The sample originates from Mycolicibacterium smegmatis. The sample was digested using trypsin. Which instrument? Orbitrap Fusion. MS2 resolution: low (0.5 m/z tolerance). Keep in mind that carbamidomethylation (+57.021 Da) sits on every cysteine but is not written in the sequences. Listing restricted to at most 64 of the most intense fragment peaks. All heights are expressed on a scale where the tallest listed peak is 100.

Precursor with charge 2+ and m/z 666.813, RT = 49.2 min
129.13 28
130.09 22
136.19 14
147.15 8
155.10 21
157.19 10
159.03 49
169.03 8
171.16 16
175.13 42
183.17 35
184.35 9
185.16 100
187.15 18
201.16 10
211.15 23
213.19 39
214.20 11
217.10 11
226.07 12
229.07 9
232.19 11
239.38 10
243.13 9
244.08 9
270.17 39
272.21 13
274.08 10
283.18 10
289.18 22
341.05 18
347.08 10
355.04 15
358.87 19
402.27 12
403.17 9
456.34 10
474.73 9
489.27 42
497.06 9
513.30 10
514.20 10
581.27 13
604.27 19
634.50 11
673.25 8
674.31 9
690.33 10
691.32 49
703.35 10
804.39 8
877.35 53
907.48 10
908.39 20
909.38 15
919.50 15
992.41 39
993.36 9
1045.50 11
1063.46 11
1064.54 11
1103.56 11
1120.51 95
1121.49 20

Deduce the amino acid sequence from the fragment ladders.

Precursor record: m/z 666.813 | charge 2+ | neutral mass 1331.611 Da.

y fragments, read from the C-terminus, starting with one water and one proton (19.018):
y1 175.13: +156.11 = R
y2 289.18: +114.05 = N
y4 489.27: +200.09 = possibly A + E, or L/I + S, or T + V
y5 604.27: +115.00 = D
y6 691.32: +87.05 = S
y7 877.35: +186.03 = W
y8 992.41: +115.06 = D
y9 1063.46: +71.05 = A
y10 1120.51: +57.05 = G
From: last y ion; to: whole peptide (MH+); difference: 212.11 = possibly D + P, or L/I + V

b-ion series, N-terminus onward, starting at 1.007 (a proton):
b2 213.19: +212.18 = possibly D + P, or L/I + V
b3 270.17: +56.98 = G
b? 456.34: +186.17 = possibly W, or A + D, or E + G, or S + V

From these steps alone: (212.18 Da)GADWSD(200.09 Da)NR.

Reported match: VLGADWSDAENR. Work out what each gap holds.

212.18 = VL (calculated 212.152)
200.09 = AE (calculated 200.080)
Calculated mass 1331.611 Da; observed 1331.611 Da.

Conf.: near certain
Identified fragments: y1 at 175.13; y2 at 289.18; y4 at 489.27; y5 at 604.27; y6 at 691.32; y7 at 877.35; y8 at 992.41; y9 at 1063.46; y10 at 1120.51; b2 at 213.19; b3 at 270.17; b5 at 456.34; y1-H2O at 157.19; y6-NH3 at 674.31; a2 at 185.16; imm. W at 159.03; y8 isotope at 993.36; y10 isotope at 1121.49